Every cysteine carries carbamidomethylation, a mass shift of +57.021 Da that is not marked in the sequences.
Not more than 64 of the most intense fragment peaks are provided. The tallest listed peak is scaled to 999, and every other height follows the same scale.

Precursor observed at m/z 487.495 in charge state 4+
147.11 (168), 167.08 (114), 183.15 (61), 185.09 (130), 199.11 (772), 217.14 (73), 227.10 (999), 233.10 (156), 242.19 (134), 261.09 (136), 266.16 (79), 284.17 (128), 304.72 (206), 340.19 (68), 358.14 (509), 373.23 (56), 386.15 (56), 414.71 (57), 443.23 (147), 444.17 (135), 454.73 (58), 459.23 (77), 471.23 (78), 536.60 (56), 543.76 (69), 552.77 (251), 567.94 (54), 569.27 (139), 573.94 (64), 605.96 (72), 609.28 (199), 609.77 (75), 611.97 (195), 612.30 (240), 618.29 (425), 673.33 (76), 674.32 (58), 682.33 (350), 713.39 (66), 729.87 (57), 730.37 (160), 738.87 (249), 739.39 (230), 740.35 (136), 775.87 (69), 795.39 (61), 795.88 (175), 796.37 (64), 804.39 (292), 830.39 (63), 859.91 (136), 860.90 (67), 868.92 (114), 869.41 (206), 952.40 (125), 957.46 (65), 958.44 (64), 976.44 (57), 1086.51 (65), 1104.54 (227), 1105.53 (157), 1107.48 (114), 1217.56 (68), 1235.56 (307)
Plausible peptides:
1. LPEMLKMFEDRLCHK [secure, 99%]
Modifications: only the fixed ones
Share of listed intensity explained: 75%
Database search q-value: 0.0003
Organism: Schistosoma japonicum
Precursor neutral mass: 1945.951 Da
Peak annotations:
- 147.11: y1
- 284.17: y2
- 713.39: y5
- 414.71: y6++
- 957.46: y7
- 1104.54: y8
- 552.77: y8++
- 1235.56: y9
- 618.29: y9++
- 682.33: y10++
- 738.87: y11++
- 804.39: y12++
- 536.60: y12+++
- 868.92: y13++
- 611.97: y14+++
- 459.23: y14++++
- 340.19: b3
- 471.23: b4
- 266.16: y2-H2O
- 1086.51: y8-H2O
- 543.76: y8-H2O++
- 609.77: y9-NH3++
- 673.33: y10-H2O++
- 729.87: y11-H2O++
- 730.37: y11-NH3++
- 795.39: y12-H2O++
- 795.88: y12-NH3++
- 859.91: y13-H2O++
- 1217.56: b10-NH3
- 609.28: b10-NH3++
- 183.15: a2
- 443.23: a4
- 199.11: int(PE-CO)
- 227.10: int(PE)
- 233.10: int(EM-CO)
- 242.19: int(LK)
- 261.09: int(EM)
- 358.14: int(PEM)
- 373.23: int(MLK)
- 612.30: y14+++ M+1

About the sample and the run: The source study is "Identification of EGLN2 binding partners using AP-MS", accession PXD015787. Species: Homo sapiens. Sample details: material: cell lysate GST pull-down; extract: GST affinity purification, tryptic peptides. The enzyme used for digestion was trypsin. Which instrument and fragmentation? Q Exactive and HCD.